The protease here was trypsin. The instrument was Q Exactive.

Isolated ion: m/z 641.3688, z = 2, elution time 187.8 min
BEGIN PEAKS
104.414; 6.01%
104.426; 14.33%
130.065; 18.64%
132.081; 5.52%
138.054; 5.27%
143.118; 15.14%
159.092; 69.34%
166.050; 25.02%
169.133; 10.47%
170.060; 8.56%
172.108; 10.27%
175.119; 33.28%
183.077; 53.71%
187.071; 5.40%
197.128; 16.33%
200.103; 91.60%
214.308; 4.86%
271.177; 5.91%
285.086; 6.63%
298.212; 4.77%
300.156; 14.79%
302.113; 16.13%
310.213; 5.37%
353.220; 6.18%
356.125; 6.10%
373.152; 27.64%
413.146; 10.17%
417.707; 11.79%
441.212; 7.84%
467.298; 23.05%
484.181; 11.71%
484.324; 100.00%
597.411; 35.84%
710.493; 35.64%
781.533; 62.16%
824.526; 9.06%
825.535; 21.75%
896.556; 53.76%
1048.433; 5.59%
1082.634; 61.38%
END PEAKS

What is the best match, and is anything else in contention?
AQWDALIPVLR
ID confidence: 99%

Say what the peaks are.
immonium W = 159.09, internal PV-CO = 169.13, a2 = 172.11, y1 = 175.12, b2-NH3 = 183.08, internal DA = 187.07, internal PV = 197.13, b2 = 200.10, y2-NH3 = 271.18, internal ALI = 298.21, internal DAL = 300.16, internal WD = 302.11, internal IPV = 310.21, internal WDA = 373.15, y4-NH3 = 467.30, b4-NH3 = 484.18, y4 = 484.32, y5 = 597.41, y6 = 710.49, y7 = 781.53, y8 = 896.56, y9 = 1082.63

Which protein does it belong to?
Aromatic-amino-acid transaminase TyrB (tyrB, A0ABR4RGW2), residues 192 to 202.

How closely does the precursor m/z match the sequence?
The error is -0.8 ppm, given a calculated m/z of 641.3693.

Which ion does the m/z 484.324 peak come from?
The signal at m/z 484.324 is annotated y4: the last 4 residues (PVLR), charge 1+.